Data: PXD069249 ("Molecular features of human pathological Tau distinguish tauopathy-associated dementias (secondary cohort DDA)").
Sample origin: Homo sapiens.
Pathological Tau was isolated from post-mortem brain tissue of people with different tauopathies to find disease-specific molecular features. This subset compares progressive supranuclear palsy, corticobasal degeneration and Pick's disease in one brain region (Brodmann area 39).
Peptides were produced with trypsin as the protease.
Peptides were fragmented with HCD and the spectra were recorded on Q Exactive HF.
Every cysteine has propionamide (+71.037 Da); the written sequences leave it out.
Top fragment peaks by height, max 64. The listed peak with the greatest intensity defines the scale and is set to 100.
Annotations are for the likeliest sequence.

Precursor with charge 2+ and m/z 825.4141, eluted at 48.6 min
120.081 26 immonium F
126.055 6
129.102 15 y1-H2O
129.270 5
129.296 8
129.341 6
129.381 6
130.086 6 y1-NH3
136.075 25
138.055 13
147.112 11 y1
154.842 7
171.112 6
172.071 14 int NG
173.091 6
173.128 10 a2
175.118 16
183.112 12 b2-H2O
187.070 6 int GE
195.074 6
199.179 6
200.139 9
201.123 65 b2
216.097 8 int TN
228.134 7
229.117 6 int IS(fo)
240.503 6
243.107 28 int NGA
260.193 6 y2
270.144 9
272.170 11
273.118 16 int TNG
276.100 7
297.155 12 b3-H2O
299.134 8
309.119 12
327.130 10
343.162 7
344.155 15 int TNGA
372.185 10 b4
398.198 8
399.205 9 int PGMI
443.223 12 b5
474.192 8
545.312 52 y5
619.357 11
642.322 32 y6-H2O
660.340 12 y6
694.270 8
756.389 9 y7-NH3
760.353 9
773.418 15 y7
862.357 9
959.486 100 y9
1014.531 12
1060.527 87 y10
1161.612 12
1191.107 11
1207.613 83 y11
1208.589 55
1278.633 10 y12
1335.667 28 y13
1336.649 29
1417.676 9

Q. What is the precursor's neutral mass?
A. It comes to 1648.814 Da, via (m/z − 1.00728) × 2.

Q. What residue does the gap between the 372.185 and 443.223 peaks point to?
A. The interval measures 71.038 and matches alanine (A), residue mass 71.037.

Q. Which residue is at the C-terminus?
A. That is lysine (K).

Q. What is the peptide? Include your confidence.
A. VTNGAFTGEIS(fo)PGMIK (90%)